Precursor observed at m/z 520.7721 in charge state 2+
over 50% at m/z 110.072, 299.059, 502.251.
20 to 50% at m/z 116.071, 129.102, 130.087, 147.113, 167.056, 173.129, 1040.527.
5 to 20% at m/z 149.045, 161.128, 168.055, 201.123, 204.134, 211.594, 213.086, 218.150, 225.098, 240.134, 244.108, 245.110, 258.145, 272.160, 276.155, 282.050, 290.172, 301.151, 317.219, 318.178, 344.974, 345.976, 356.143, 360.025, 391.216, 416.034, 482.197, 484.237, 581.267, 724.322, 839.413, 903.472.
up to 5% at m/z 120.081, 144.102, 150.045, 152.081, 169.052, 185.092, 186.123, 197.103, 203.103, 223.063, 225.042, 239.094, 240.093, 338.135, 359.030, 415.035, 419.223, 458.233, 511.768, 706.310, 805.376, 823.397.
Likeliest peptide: HSQEIEVAK (confidence 99%)
Modifications: none | Precursor error: -0.2 ppm | Cleavages seen: 6 of 8 | From protein: 7-cyano-7-deazaguanine synthase (queC, A0A0C3JYC1) | Location: 41-49 | Measured neutral mass: 1039.530 Da
Fragment matches: 147.113 [y1 +K], 218.150 [y2 +A], 317.219 [y3 +V], 903.472 [y8], 225.098 [b2 +HS], 482.197 [b4 +QE], 724.322 [b6 +IE], 823.397 [b7 +V], 129.102 [y1-H2O], 130.087 [y1-NH3], 201.123 [y2-NH3], 706.310 [b6-H2O], 805.376 [b7-H2O], 197.103 [a2], 511.768 [precursor-H2O^2], 110.072 [imm(H)]

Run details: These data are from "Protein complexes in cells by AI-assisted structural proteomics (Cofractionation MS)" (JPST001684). This one is from Bacillus subtilis subsp. subtilis str. 168. Recorded for this sample: strain: 168. Enzyme: trypsin. The experiment used Q Exactive as its mass spectrometer.